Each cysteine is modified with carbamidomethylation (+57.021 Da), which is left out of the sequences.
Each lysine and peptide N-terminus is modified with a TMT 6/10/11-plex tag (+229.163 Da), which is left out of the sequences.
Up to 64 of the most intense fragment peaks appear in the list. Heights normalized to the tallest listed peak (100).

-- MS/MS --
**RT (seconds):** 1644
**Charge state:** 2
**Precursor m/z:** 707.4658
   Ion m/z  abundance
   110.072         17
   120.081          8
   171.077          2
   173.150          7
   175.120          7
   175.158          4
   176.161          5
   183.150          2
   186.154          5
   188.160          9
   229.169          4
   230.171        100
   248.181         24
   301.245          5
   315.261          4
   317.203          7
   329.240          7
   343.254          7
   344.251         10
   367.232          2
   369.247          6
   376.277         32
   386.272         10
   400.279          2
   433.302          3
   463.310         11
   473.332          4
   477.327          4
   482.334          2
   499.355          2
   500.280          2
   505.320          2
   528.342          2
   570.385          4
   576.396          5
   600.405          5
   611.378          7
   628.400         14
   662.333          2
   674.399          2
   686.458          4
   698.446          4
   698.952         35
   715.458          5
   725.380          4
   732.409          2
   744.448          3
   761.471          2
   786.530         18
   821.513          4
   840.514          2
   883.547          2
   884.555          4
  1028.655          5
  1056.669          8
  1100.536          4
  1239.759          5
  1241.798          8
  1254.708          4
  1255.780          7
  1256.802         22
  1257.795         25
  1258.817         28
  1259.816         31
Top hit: RLEPIISK
Estimated probability: 99%
Elemental formula: C59[13C]8H118N14[15N]2O16
Calculated monoisotopic mass: 1412.9121 Da
Precursor mass error: +3.5 ppm
Matched intensity: 42%
Bond coverage: 6 of 7
Source protein: Aldehyde oxidase (AOX1, Q06278)
Protein positions: 1109-1116
Organism: Homo sapiens
Measured neutral mass: 1412.917 Da
Residues the ladder does not order: P4-I5
Fragment annotation: whole tag (230.17) | p-NH3 2+ (698.95) | y1 (376.28) | y5 (786.53) | b3 (628.40) | y2 (463.31) | b1 (386.27) | b3-NH3 (611.38) | y3 (576.40) | a3 (600.41) | y7 (1028.66) | b5-NH3 (821.51) | b2 (499.36) | b2-NH3 (482.33)

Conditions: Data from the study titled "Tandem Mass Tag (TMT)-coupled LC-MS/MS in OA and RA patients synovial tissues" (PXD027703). organism=Homo sapiens. Sample conditions: run type: fraction series; material: synovial tissue; mixed groups: rheumatoid arthritis pools and osteoarthritis pools; extract: high pH reversed-phase peptide fraction. Enzyme used for proteolysis: trypsin. Mass spectrometer Q Exactive, fragmentation HCD.